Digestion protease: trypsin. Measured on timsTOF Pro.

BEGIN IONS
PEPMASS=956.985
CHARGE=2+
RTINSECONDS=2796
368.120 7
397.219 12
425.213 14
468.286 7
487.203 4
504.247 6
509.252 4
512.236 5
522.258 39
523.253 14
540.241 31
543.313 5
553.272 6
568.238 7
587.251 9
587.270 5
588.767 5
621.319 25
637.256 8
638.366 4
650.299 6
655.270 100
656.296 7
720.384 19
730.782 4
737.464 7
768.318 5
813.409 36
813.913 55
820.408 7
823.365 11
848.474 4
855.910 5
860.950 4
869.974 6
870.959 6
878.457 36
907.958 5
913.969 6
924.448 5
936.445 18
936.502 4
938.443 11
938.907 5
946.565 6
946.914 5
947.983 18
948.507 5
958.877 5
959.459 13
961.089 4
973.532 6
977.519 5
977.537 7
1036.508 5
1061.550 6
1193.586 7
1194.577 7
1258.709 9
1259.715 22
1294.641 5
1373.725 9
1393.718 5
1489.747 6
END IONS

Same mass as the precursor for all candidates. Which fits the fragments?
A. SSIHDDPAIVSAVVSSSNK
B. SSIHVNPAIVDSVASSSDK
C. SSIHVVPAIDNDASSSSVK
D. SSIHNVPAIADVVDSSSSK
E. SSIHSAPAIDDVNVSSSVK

A - SSIHDDPAIVSAVVSSSNK.

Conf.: 99%
What each peak is: 522.258 -> y5; 621.319 -> y6; 720.384 -> y7; 878.457 -> y9; 977.519 -> y10; 1258.709 -> y13; 1373.725 -> y14; 813.409 -> y16^2; 425.213 -> b4; 540.241 -> b5; 655.270 -> b6; 823.365 -> b8; 936.445 -> b9; 1193.586 -> b12; 504.247 -> y5-H2O; 860.950 -> y17-H2O^2; 637.256 -> b6-H2O; 509.252 -> b10-H2O^2; 397.219 -> a4; 947.983 -> precursor-H2O^2; 368.120 -> HDD internal; 813.913 -> y16^2 M+1